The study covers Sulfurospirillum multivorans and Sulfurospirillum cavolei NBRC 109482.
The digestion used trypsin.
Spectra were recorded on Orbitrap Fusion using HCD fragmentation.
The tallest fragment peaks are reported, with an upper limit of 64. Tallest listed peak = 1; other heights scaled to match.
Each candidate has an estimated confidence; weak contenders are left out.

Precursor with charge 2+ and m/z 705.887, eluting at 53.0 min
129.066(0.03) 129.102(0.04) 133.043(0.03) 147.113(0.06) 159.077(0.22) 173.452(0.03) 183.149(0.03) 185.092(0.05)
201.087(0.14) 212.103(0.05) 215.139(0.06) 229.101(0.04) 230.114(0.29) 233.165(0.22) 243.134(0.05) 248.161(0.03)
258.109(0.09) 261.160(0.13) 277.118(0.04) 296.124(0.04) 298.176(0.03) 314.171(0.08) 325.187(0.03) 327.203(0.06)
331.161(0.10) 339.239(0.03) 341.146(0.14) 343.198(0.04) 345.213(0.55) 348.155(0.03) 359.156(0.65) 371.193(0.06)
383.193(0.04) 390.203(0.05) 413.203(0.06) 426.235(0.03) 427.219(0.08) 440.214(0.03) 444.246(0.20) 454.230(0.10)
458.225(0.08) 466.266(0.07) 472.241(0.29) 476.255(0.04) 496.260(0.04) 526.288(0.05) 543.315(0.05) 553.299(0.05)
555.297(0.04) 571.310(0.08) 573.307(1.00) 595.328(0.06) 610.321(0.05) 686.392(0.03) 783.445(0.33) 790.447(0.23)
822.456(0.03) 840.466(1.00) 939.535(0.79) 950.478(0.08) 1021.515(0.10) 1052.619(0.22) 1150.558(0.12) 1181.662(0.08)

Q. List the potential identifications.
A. TGAEIVGPIPMPTK (prob. 99%)

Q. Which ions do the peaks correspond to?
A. {"129.066": "int(GA)", "129.102": "y1-H2O", "147.113": "y1", "159.077": "b2", "201.087": "int(AE)", "212.103": "b3-H2O", "215.139": "int(EI-CO)", "229.101": "int(PM)", "230.114": "b3", "243.134": "int(EI)", "248.161": "y2", "258.109": "int(GAE)", "314.171": "int(AEI)", "327.203": "y3-H2O", "331.161": "a4", "341.146": "b4-H2O", "345.213": "y3", "359.156": "b4", "371.193": "int(GAEI)", "444.246": "a5", "454.230": "b5-H2O", "472.241": "b5", "476.255": "y4", "543.315": "a6", "553.299": "b6-H2O", "555.297": "y5-H2O", "571.310": "b6", "573.307": "y5", "610.321": "b7-H2O", "686.392": "y6", "783.445": "y7", "822.456": "y8-H2O", "840.466": "y8", "939.535": "y9", "1052.619": "y10", "1181.662": "y11"}
Apparently also in the isolation window: LFEAC[+57.0215]PNIYGVK, 2+, precursor 705.86. Ions: b2 261.160, b3 390.203, y4 466.266, y7 790.447, y8 950.478, y9 1021.515, y10 1150.558